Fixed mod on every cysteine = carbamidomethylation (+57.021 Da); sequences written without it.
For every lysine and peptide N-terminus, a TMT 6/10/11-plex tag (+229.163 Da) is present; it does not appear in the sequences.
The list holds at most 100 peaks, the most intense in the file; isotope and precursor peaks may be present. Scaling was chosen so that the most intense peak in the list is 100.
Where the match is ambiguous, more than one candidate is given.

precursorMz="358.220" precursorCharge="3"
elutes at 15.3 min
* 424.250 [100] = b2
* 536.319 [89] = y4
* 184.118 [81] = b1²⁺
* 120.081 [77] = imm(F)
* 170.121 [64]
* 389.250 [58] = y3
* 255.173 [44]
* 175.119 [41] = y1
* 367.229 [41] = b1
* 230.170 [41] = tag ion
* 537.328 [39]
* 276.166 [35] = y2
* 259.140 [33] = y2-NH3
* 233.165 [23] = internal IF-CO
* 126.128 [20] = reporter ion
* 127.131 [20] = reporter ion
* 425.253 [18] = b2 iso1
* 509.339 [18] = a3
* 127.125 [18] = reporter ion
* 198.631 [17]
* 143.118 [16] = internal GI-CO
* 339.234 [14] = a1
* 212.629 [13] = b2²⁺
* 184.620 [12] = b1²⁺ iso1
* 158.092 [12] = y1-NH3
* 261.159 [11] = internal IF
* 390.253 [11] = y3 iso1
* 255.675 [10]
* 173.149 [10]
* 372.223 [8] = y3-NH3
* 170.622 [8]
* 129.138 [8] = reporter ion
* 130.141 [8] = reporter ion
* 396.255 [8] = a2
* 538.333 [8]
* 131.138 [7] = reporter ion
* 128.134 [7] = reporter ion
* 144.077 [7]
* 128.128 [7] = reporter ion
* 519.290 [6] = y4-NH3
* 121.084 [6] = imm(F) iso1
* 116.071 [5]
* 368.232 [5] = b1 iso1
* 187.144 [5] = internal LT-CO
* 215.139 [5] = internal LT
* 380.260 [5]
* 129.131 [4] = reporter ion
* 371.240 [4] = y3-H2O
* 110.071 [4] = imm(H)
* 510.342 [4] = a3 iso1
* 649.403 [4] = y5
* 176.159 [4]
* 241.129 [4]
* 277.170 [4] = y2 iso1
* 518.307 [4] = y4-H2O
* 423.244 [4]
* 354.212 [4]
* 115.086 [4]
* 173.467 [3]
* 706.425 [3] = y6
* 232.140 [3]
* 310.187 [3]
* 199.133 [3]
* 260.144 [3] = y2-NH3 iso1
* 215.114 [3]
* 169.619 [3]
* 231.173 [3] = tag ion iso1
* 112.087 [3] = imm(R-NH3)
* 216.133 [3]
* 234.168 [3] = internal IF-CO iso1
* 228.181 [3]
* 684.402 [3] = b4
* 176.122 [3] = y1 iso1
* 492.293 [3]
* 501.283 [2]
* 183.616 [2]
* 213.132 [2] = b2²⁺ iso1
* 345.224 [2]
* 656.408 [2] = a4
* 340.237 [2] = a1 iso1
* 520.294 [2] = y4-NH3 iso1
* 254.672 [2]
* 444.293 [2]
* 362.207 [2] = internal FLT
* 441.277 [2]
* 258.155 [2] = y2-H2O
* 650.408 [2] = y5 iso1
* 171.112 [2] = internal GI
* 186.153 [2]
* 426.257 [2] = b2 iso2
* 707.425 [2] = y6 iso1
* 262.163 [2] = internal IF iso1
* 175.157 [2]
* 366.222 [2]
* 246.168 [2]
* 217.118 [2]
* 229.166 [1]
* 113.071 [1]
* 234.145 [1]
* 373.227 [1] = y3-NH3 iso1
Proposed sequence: HGIFLTR [99%]
Modifications: only the fixed ones; Theoretical neutral mass: 1071.6392 Da; Intensity explained: 77%; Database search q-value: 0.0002; Protein: Acid phosphatase-like protein (CTHT_0001990, G0RZ77); Measured neutral mass: 1071.638 Da

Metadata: Species sampled: Thermochaetoides thermophila. Sample conditions: strain: CGMCC 3.17990; material: mycelium; medium: CCM medium; time: 3 days growth; temperature: 30, 50 and 55 °C mixed in one TMT set; fraction: 15. Digest: trypsin. The fragmentation method was HCD, and the measurements were made on Q Exactive Plus.